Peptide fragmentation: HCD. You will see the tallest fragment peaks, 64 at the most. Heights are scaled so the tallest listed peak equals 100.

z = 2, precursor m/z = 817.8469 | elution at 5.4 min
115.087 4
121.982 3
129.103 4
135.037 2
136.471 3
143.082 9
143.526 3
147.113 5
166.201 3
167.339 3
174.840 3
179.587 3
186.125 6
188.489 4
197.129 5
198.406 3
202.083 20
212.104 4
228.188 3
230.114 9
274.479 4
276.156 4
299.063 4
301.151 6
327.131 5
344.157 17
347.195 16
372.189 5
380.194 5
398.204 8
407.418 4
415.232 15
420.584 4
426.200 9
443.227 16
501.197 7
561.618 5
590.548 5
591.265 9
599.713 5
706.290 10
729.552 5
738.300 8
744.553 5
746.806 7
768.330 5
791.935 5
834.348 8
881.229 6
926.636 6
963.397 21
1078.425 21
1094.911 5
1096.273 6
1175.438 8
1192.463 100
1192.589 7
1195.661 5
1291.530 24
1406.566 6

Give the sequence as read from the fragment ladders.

Precursor (2+) at m/z 817.8469: neutral mass 1633.679 Da.

y ladder as read from the C-terminus, with water plus a proton (19.018) as the base:
y1 147.113: +128.095 = K
y2 276.156: +129.043 = E
y3 347.195: +71.039 = A
y5 591.265: +244.070 = possibly D + E, or M(+15.99) + P
y6 706.290: +115.025 = D
y7 834.348: +128.058 = Q
y8 963.397: +129.049 = E
y9 1078.425: +115.028 = D
y10 1192.463: +114.038 = N
y11 1291.530: +99.067 = V
MH+ - last y ion: 343.16 = residues not identified by this step

With a proton (1.007) as the starting point, the b ladder from the N-terminus reads:
b2 143.082: +142.075 = maybe A + A
b3 230.114: +87.032 = S
b4 344.157: +114.043 = N
b5 443.227: +99.070 = V

Result: [gap 142.075]SNVNDEQD[gap 244.070]AEK, incomplete where a mass is shown.

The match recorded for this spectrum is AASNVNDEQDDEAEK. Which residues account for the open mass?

The gap of 142.075 is AA, calculated 142.074.
The gap of 244.070 is DE, calculated 244.070.
The whole peptide comes to 1633.670 Da, against 1633.679 measured.

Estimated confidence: very high
Explained peaks: 115.09 [a2+], 129.10 [y1-H2O+], 143.08 [b2+], 147.11 [y1+], 202.08 [int(SN)], 212.10 [b3-H2O+], 230.11 [b3+], 276.16 [y2+], 301.15 [int(SNV)], 327.13 [b4-NH3+], 344.16 [b4+], 347.20 [y3+], 372.19 [int(ASNV)], 415.23 [a5+], 426.20 [b5-NH3+], 443.23 [b5+], 591.27 [y5+], 706.29 [y6+], 738.30 [y13-NH3++], 746.81 [y13++], 834.35 [y7+], 963.40 [y8+], 1078.43 [y9+], 1175.44 [y10-NH3+], 1192.46 [y10+], 1291.53 [y11+]